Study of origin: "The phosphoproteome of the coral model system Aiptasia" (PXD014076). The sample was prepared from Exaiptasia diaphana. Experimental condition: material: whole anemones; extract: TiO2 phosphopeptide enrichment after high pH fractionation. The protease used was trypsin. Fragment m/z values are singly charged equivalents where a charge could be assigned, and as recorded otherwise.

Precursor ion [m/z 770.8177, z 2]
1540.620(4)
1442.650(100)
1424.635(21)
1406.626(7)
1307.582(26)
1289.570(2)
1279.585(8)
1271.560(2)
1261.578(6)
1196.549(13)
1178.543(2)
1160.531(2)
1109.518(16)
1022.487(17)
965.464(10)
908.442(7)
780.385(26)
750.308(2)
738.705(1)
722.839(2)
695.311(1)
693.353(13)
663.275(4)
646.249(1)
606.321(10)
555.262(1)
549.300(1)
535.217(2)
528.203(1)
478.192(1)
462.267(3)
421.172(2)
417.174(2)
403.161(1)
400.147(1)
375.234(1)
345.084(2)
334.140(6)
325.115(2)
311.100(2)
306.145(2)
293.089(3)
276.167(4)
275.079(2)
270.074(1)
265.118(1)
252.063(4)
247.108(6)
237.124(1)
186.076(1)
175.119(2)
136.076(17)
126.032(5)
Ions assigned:
| m/z | ion |
|---|---|
| 175.119 | y1 |
| 276.167 | y2 |
| 375.234 | y3 |
| 462.267 | y4 |
| 549.300 | y5 |
| 606.321 | y6 |
| 693.353 | y7 |
| 780.385 | y8 |
| 908.442 | y9 |
| 965.464 | y10 |
| 1022.487 | y11 |
| 1109.518 | y12 |
| 555.262 | y12^2 |
| 1196.549 | y13 |
| 345.084 | b2 |
| 1178.543 | y13-18 |
| 1279.585 | y14-98 |
| 247.108 | b2-98 |
| 334.140 | b3-98 |
| 421.172 | b4-98 |
| 478.192 | b5-98 |
| 535.217 | b6-98 |
| 663.275 | b7-98 |
| 750.308 | b8-98 |
| 1540.620 | p |
| 136.076 | imm(Y) |
Putative peptide: YT(+79.97)SSGGQSSGSSVTR
Match confidence: very likely, 85%
Other possibilities: YTS(+79.97)SGGQSSGSSVTR (long shot, 10%)
Mods: phosphorylation on T2; Molecular formula: C57H94N19O29P; Calculated monoisotopic mass: 1539.6202 Da; Error: +0.4 ppm; Share of listed intensity explained: 47%; Source protein: Uncharacterized protein (A0A913WWE5); Protein positions: 2750-2764; Neutral mass: 1539.621 Da